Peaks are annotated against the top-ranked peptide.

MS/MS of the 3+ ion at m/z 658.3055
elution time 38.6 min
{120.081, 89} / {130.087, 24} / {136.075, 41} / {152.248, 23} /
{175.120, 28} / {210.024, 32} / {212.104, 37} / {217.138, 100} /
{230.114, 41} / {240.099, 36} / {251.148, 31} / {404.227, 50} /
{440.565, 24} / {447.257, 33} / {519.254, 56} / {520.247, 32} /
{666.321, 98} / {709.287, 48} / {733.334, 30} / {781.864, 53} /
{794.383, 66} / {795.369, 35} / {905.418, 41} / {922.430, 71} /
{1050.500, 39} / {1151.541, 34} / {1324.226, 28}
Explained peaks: y1 +R at 175.120; y3 +QT at 404.227; y4 +D at 519.254; y5 +F at 666.321; y6 +Q at 794.383; y7 +Q at 922.430; y8 +Q at 1050.500; y9 +T at 1151.541; b6 at 709.287; b8-H2O at 905.418; a2 at 217.138; int. TQ-H2O at 212.104; int. TQ at 230.114; immonium F at 120.081; immonium Y at 136.075
Best hit: MLDEGYITQQQFDQTR (0.99)
Theoretical neutral mass: 1971.8996 Da
Explained intensity: 69%
From protein: Penicillin-binding protein 1A (mrcA, P02918)
Protein positions: 229-244
Neutral mass: 1971.895 Da
Order taken from the database: M1-Y6, Q14-T15

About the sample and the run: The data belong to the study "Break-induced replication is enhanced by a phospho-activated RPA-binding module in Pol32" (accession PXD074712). Species in the dataset: Escherichia coli and Saccharomyces cerevisiae. Trx-Pol32 RBM kinase reactions were reduced with TCEP, alkylated with iodoacetamide, desalted, digested with trypsin, cleaned up on C18, with optional TiO2 phosphopeptide enrichment. nanoLC on PepMap Neo C18, Orbitrap Exploris 480 with FAIMS, DDA HCD. Sample conditions: material: recombinant Trx-Pol32 RBM (aa 248-264) fusion protein expressed in E. coli; treatment: in vitro kinase reaction with TAP-tagged Cdc7. The proteins underwent trypsin digestion. The fragmentation method was HCD, and the measurements were made on Orbitrap Exploris 480.